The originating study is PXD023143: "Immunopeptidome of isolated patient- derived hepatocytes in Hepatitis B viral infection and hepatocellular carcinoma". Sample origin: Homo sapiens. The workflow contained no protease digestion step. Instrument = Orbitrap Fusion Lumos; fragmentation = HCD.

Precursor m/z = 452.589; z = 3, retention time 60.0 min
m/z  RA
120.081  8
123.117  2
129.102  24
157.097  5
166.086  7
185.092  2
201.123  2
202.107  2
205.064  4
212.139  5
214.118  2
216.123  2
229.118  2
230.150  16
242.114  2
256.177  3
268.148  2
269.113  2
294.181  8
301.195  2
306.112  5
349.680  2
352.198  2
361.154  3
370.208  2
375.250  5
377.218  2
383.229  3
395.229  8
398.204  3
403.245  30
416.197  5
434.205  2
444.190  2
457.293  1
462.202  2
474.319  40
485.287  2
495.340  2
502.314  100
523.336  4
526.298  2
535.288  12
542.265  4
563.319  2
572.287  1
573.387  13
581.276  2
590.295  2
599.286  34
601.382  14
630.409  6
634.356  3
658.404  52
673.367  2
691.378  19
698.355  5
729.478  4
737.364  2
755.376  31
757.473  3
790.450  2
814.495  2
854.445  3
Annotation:
ion	m/z
b2-NH3++	120.081
int VG-CO	129.102
int VG	157.097
y1+	166.086
int GM(ox)	205.064
int TK-H2O	212.139
int GVG	214.118
int TK	230.150
b2+	256.177
y2+	294.181
b5++	301.195
int GM(ox)T	306.112
y6++	349.680
int GVGM(ox)	361.154
a3+	375.250
y3-H2O+	377.218
y3+	395.229
b3+	403.245
int GM(ox)TK	434.205
a4+	474.319
b4-NH3+	485.287
b4+	502.314
y5-CH4SO+	535.288
y4+	542.265
a5+	573.387
y5-H2O+	581.276
y5+	599.286
b5+	601.382
a6+	630.409
y6-CH4SO+	634.356
b6+	658.404
y7-CH4SO+	691.378
y6+	698.355
a7+	729.478
y7-H2O+	737.364
y7+	755.376
b7+	757.473
y8-CH4SO+	790.450
b8+	814.495
y8+	854.445
Sequences that fit:
* RVFVVGVGM(ox)TKF: 0.99
Molecular formula: C63H102N16O15S | Cleavages seen: 10 of 11 | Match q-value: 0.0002 | Protein match: Sterol carrier protein 2 (SCP2, P22307) | Protein positions: 13-24 | Species: Homo sapiens